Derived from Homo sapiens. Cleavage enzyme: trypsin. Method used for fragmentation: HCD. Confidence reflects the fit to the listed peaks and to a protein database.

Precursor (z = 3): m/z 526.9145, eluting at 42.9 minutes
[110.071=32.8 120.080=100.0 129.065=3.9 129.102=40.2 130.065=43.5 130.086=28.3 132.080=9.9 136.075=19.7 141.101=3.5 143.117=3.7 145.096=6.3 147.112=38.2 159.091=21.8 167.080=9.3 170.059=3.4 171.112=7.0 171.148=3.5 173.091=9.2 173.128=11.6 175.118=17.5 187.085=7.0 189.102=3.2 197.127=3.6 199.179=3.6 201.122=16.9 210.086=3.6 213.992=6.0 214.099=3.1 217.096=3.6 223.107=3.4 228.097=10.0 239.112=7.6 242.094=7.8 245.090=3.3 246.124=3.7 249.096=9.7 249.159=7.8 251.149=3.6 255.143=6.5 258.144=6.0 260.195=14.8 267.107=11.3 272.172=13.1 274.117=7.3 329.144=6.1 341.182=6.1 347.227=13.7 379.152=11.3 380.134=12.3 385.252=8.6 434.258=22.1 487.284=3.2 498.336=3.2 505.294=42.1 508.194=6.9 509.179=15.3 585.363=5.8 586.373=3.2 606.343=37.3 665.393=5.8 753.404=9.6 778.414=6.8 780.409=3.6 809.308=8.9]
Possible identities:
  QMHEWNFTASSIK (prob. 99%)
Chemical formula: C70H103N19O21S
Monoisotopic mass: 1577.7297 Da
Precursor error: -5.1 ppm
Share of listed intensity explained: 65%
Backbone bonds with an ion: 7 of 12
Organism: Homo sapiens
Order not shown by the fragments: Q1-N6
Peaks accounted for:
immonium H 110.071
immonium F 120.080
y1-H2O 129.102
y1-NH3 130.086
TA-CO internal 145.096
y1 147.112
immonium W 159.091
TA internal 173.091
SI-CO internal 173.128
SI internal 201.122
HE-CO internal 239.112
b2-H2O 242.094
HE-H2O internal 249.096
y2 260.195
HE internal 267.107
y3 347.227
b3-H2O 379.152
b3-NH3 380.134
y4 434.258
y5-H2O 487.284
y5 505.294
b4-H2O 508.194
b4-NH3 509.179
y6 606.343
y7 753.404